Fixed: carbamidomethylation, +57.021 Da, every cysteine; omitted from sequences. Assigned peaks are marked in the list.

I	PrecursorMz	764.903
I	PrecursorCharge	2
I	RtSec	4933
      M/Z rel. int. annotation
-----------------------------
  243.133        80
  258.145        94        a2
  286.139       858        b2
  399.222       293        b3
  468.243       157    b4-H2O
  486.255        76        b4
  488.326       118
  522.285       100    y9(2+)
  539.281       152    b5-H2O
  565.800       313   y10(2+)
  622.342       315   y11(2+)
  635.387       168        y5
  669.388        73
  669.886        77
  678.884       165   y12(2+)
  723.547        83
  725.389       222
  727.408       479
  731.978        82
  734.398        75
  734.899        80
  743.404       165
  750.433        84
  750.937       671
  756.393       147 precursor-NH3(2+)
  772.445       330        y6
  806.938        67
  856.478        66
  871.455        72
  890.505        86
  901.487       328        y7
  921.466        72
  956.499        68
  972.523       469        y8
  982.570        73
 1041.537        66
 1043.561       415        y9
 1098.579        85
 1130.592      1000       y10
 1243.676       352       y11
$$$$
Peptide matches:
1) [+43.0058]-EILSAAEHFSIIR, probability 90%
Modifications: carbamylation on the N-terminus
Chemical formula: C68H109N19O21
Calculated mass: 1527.8045 Da
Matched intensity: 66%
Neutral mass: 1527.791 Da
Residues the ladder does not order: F9-R13

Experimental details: Species of origin: Homo sapiens. Conditions of this sample: strain: BT-474; material: cultured breast cancer cells; extract: full proteome, hydrophilic strong anion exchange fractionation; fraction: 10. Protease used: trypsin. Fragmentation was done with HCD.